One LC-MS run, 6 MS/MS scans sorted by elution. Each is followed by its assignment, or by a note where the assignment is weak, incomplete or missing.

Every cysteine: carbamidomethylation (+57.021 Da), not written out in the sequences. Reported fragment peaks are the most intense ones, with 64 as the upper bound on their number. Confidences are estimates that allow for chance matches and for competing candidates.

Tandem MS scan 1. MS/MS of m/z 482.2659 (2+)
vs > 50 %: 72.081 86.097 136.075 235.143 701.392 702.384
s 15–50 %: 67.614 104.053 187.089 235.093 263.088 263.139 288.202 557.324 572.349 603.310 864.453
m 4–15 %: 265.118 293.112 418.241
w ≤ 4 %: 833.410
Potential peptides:
1) VYEGQVRL 90%
Intensity explained: 72% | Bond coverage: 4 of 7 | Protein's organism: Pseudomonas putida
Assigned peaks: y2 288.202, y5 572.349, y6 701.392, y7 864.453, b2 263.139, a2 235.143, internal YE-CO 265.118, internal YE 293.112, imm. V 72.081, imm. L/I 86.097, imm. Y 136.075

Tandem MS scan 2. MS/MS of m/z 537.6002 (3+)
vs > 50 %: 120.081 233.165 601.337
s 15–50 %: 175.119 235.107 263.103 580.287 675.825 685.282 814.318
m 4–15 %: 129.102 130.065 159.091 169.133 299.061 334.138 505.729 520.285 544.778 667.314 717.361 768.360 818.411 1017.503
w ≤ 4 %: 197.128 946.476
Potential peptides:
1) FIDFAAQTHYLER 90%
Intensity explained: 61% | Bond coverage: 7 of 12 | Protein's organism: Pseudomonas putida
Assigned peaks: y1 175.119, y5 717.361, y6 818.411, y7 946.476, y8 1017.503, y9^2+ 544.778, y11^2+ 675.825, y11-NH3^2+ 667.314, a2 233.165, internal DF-CO 235.107, internal DF 263.103, internal DFA 334.138, imm. F 120.081

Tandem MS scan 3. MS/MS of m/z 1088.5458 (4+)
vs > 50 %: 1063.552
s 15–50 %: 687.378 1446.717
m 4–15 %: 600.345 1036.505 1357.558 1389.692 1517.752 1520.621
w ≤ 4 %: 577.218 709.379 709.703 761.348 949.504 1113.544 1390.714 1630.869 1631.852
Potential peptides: not identified

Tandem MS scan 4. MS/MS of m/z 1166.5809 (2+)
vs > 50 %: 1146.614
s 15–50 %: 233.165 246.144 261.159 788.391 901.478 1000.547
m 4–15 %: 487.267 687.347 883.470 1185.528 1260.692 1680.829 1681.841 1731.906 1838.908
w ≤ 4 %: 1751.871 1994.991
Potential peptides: unidentified

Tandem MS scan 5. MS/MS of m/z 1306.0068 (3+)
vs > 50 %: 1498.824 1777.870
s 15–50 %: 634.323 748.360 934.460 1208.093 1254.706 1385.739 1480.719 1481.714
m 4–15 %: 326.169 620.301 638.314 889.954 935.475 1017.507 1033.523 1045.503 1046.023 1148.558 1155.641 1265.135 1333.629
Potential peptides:
1) ANKLQDTALSLVMLPLDGP(+15.99)GNATVFNADVSVNPASTMK 80%
2) ANKLQDTALSLVMLP(+15.99)LDGPGNATVFNADVSVNPASTMK 5%
Protein's organism: Pseudomonas putida
Assigned peaks, assuming the first: y6 634.323, y7 748.360, y9 934.460, y10 1033.523, y11 1148.558, y13 1333.629, y14 1480.719, b11 1155.641, b12 1254.706, b13 1385.739, b14 1498.824, internal PLD 326.169, y14 isotope 1481.714

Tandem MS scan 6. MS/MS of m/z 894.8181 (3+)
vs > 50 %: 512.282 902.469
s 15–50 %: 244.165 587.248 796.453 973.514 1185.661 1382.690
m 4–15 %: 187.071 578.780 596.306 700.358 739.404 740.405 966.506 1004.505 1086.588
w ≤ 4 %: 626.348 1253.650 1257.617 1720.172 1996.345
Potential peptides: not identified
Part of the spectrum fits: VGEGVQLLPMTAGEIVLAYNLPGNPK (3+, m/z 894.15): y2 244.165, y5 512.282, b8 796.453, y8 902.469, y9 973.514, y10 1086.588, y11 1185.661, b13 1253.650, b14 1382.690

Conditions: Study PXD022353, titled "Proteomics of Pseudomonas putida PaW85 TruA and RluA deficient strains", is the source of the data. Sample: Pseudomonas putida KT2440. Protein digestion was performed with trypsin. The instrument used was LTQ Orbitrap XL.